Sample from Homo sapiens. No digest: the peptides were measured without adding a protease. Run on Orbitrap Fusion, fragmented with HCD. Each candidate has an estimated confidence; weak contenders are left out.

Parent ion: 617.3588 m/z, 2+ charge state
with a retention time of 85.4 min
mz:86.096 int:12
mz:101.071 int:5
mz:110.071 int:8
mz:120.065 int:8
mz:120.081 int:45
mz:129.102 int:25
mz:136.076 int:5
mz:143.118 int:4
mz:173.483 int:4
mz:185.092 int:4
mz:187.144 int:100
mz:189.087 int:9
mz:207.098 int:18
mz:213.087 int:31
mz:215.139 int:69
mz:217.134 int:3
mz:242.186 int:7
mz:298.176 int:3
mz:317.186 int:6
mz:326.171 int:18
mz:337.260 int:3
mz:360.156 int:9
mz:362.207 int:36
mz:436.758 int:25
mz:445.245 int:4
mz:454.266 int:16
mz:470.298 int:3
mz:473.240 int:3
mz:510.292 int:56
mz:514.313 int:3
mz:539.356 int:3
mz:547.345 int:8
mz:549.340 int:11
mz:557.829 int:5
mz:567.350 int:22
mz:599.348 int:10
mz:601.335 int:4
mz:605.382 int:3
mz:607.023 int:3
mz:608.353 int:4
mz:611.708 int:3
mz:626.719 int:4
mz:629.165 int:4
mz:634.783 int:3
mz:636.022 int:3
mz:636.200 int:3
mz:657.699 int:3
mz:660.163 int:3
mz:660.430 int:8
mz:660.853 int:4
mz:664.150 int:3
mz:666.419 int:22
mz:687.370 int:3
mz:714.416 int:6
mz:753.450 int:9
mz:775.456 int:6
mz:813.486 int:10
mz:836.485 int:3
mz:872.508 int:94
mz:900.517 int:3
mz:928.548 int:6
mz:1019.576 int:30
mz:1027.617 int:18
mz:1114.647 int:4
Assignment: TLFPDIKIVST
Certainty: confident
Mods: none | Chemical formula: C58H96N12O17 | Theoretical neutral mass: 1232.7016 Da | Mass error: +1.1 ppm | Explained intensity: 81% | Protein: Calsyntenin-2 (CLSTN2, Q9H4D0) | Order not shown by the fragments: T1-L2, K7-I8
Assigned peaks: 120.07 y(1); 207.10 y(2); 547.35 y(5); 660.43 y(6); 775.46 y(7); 872.51 y(8); 436.76 y(8)++; 1019.58 y(9); 510.29 y(9)++; 215.14 b(2); 362.21 b(3); 687.37 b(6); 928.55 b(8); 1027.62 b(9); 514.31 b(9)++; 1114.65 b(10); 557.83 b(10)++; 189.09 y(2)-H2O; 187.14 a(2); 608.35 precursor-H2O++; 185.09 internal PD-CO; 213.09 internal PD; 242.19 internal IK; 326.17 internal PDI; 360.16 internal FPD; 454.27 internal PDIK; 470.30 internal DIKI; 473.24 internal LFPD; 567.35 internal PDIKI; 666.42 internal PDIKIV; 86.10 immonium L/I; 120.08 immonium F